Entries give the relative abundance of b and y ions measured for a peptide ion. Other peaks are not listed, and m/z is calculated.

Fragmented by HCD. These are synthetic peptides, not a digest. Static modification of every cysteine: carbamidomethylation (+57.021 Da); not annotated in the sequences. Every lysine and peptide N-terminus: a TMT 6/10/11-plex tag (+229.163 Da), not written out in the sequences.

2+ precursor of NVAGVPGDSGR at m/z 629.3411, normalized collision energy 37
{175.119, 15} = y1
{232.140, 3} = y2
{319.172, 100} = y3
{344.213, 34} = b1
{434.199, 2} = y4
{443.282, 24} = b2
{491.221, 1} = y5
{514.319, 17} = b3
{571.340, 44} = b4
{588.274, 25} = y6
{670.409, 55} = b5
{687.342, 3} = y7
{744.363, 14} = y8
{815.401, 26} = y9
{824.483, 2} = b7
{914.469, 13} = y10
{939.510, 24} = b8
{1026.542, 2} = b9

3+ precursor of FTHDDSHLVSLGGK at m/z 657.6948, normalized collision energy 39
{308.176, 4} = b3²⁺
{365.690, 7} = b4²⁺
{376.276, 18} = y1
{377.239, 10} = b1
{423.203, 35} = b5²⁺
{433.297, 24} = y2
{466.719, 26} = b6²⁺
{478.286, 11} = b2
{490.319, 93} = y3
{535.249, 71} = b7²⁺
{591.791, 18} = b8²⁺
{603.403, 37} = y4
{615.345, 11} = b3
{641.325, 6} = b9²⁺
{690.435, 100} = y5
{730.372, 23} = b4
{747.399, 4} = y12²⁺
{789.503, 57} = y6
{845.399, 65} = b5
{902.587, 16} = y7
{932.431, 54} = b6
{1069.490, 5} = b7

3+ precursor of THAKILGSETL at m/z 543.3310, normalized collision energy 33
{132.102, 22} = y1
{233.150, 41} = y2
{234.642, 3} = b2²⁺
{270.161, 3} = b3²⁺
{331.218, 4} = b1
{362.192, 1} = y3
{448.790, 29} = b4²⁺
{468.277, 5} = b2
{505.332, 46} = b5²⁺
{539.314, 2} = b3
{561.874, 51} = b6²⁺
{590.384, 32} = b7²⁺
{633.900, 29} = b8²⁺
{698.422, 100} = b9²⁺
{748.945, 27} = b10²⁺

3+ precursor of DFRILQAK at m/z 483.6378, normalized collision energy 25
{324.687, 12} = b3²⁺
{345.197, 46} = b1
{376.276, 9} = y1
{381.229, 2} = b4²⁺
{437.771, 4} = b5²⁺
{447.313, 17} = y2
{492.266, 2} = b2
{501.800, 5} = b6²⁺
{537.319, 3} = b7²⁺
{552.858, 100} = y7²⁺
{575.371, 13} = y3
{688.456, 5} = y4
{801.540, 4} = y5